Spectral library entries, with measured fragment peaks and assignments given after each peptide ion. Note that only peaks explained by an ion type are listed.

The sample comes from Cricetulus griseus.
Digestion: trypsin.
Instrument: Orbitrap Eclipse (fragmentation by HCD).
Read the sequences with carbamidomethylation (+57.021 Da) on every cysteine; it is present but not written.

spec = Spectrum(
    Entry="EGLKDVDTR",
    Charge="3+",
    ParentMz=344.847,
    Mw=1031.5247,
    peak_list=[(112.087, 2, "immonium R-NH3"), (138.586, 2, "y2 2+"), (143.118, 6, "int(GL-CO)"), (158.092, 5, "y1-NH3"), (159.077, 3, "a2"), (169.061, 6, "b2-H2O"), (171.113, 3, "int(GL)"), (175.119, 28, "y1"), (187.072, 3, "b2"), (189.086, 4, "int(DT-CO)"), (205.624, 5, "b4-H2O 2+"), (217.082, 3, "int(DT)"), (242.185, 5, "int(LK)"), (244.131, 3, "int(KD)"), (259.141, 4, "y2-NH3"), (263.138, 6, "b5-H2O 2+"), (276.166, 100, "y2"), (358.188, 3, "y6-H2O 2+"), (367.195, 8, "y6 2+"), (373.183, 11, "y3-H2O"), (374.171, 3, "y3-NH3"), (391.193, 64, "y3"), (410.239, 7, "b4-H2O"), (452.248, 3, "y8 2+"), (490.262, 6, "y4"), (525.266, 73, "b5-H2O"), (605.287, 8, "y5"), (624.335, 6, "b6-H2O")]
)
Estimated confidence: secure, 99%

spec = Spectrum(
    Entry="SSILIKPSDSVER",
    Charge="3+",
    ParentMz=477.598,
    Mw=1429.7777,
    peak_list=[(175.071, 15, "b2"), (175.119, 15, "y1"), (270.144, 19, "b3-H2O"), (288.154, 5, "b3"), (294.144, 8, "y5-H2O 2+"), (383.229, 14, "b4-H2O"), (395.188, 7, "y7 2+"), (450.728, 4, "y8-NH3 2+"), (459.237, 34, "y8 2+"), (490.258, 7, "y4"), (515.779, 6, "y9 2+"), (572.321, 22, "y10 2+"), (628.863, 12, "y11 2+"), (692.312, 8, "y6"), (789.371, 100, "y7"), (917.461, 14, "y8"), (1030.552, 5, "y9")]
)
Estimated confidence: secure, 99%

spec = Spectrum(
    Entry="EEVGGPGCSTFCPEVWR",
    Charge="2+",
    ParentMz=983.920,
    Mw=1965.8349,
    peak_list=[(155.081, 4, "int(GP)"), (175.119, 22, "y1"), (212.104, 5, "int(GGP)"), (231.098, 16, "a2"), (241.082, 12, "b2-H2O"), (259.092, 46, "b2"), (269.127, 5, "int(GGPG)"), (315.113, 12, "int(PGC)"), (326.172, 3, "int(PEV)"), (340.151, 10, "b3-H2O"), (343.162, 3, "int(EVGG)"), (358.162, 4, "b3"), (361.198, 46, "y2"), (372.132, 4, "int(GPGC)"), (397.174, 6, "b4-H2O"), (454.193, 9, "b5-H2O"), (460.268, 18, "y3"), (472.202, 4, "b5"), (589.316, 6, "y4"), (608.260, 7, "b7-H2O"), (686.360, 100, "y5"), (748.324, 92, "y12 2+"), (776.831, 41, "y13 2+"), (796.342, 5, "y14-H2O 2+"), (805.345, 21, "y14 2+"), (846.391, 71, "y6"), (854.879, 17, "y15 2+"), (974.921, 4, "parent-H2O 2+"), (975.446, 5, "y7-H2O"), (993.461, 43, "y7"), (1094.503, 41, "y8"), (1181.536, 80, "y9"), (1341.571, 21, "y10"), (1398.598, 18, "y11"), (1495.644, 48, "y12"), (1552.664, 20, "y13"), (1609.687, 35, "y14")]
)
Estimated confidence: secure, 99%